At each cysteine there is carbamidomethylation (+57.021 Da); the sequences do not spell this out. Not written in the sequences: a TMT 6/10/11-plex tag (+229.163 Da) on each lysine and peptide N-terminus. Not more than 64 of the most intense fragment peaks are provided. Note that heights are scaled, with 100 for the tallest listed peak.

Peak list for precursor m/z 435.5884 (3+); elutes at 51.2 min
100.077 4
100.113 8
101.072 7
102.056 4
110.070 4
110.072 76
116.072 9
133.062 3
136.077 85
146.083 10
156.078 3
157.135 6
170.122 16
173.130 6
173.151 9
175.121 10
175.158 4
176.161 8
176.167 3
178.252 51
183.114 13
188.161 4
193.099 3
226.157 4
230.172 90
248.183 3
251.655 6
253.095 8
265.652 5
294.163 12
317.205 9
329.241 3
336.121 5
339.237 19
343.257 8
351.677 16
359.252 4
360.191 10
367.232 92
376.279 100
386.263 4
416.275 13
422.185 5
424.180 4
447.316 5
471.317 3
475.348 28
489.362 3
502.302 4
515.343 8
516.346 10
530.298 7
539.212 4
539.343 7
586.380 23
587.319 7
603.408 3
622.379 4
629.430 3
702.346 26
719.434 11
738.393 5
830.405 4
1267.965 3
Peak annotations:
ion	m/z
y1	376.28
y2	475.35
y3	603.41
b1	367.23
b2	530.30
b2^2	265.65
b3	587.32
b3^2	294.16
b4	702.35
b4^2	351.68
b5	830.41
y1-NH3	359.25
y3-NH3	586.38
a1	339.24
a2	502.30
int(YGD)	336.12
imm Q	101.07
imm H	110.07
imm Y	136.08
whole tag	230.17
Candidates, best first: {"HYGDQVK": "near certain, 99%"}
Calculated monoisotopic mass: 1303.7290 Da | Precursor error: +11.0 ppm | Explained intensity: 66% | Cleavages seen: 6 of 6 | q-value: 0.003 | Source protein: IMP dehydrogenase (Dhaf_3214, B8G1I1) | Position in protein: 280-286 | Taxon: Desulfitobacterium hafniense | Termini: one end was not made by the enzyme | Order not shown by the fragments: none

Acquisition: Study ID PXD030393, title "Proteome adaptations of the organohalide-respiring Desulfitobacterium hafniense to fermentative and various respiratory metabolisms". The sample was sourced from Desulfitobacterium hafniense DCB-2. The sample: strain: DCB-2; material: cells; extract: OFF-Gel peptide fraction; fraction: 09. Protein cleavage by trypsin. Fragmentation by HCD; spectra measured on Orbitrap Fusion Lumos.